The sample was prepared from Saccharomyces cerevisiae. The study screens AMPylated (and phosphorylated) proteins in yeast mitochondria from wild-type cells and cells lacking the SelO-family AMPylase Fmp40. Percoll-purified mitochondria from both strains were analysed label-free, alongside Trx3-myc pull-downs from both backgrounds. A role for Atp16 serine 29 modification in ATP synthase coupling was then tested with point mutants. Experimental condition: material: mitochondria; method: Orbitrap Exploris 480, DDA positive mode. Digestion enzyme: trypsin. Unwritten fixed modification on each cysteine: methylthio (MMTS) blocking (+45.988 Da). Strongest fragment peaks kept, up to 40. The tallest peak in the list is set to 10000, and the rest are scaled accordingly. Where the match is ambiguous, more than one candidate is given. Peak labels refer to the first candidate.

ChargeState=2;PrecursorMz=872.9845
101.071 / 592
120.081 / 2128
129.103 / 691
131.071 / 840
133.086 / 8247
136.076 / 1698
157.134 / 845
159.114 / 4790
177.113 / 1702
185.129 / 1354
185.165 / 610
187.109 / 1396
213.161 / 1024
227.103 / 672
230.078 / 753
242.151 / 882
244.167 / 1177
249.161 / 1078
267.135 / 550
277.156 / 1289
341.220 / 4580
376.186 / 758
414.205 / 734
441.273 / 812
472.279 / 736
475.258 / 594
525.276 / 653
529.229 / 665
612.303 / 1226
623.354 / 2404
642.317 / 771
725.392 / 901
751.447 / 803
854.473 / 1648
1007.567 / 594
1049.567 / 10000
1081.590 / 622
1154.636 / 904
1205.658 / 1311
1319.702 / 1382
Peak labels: 612.303 -> y6; 725.392 -> y7 +L; 1049.567 -> y10 +PNI; 1205.658 -> y12 +GV; 1319.702 -> y13 +N; 185.129 -> b2 +AL; 129.103 -> y1-H2O; 277.156 -> y2-NH3; 157.134 -> a2; 341.220 -> int NIL; 101.071 -> imm Q; 120.081 -> imm F
What it could be: {"ALLQNGVPNILSSSGFK": 0.90}
Modifications: none; Calculated mass: 1743.9519 Da; Precursor error: +1.4 ppm; Protein: Small ribosomal subunit protein mS42 (RSM26, P47141); Protein's organism: Saccharomyces cerevisiae; Measured neutral mass: 1743.954 Da; Order not shown by the fragments: A1-L2, L3-Q4, G6-V7, P8-I10, S12-K17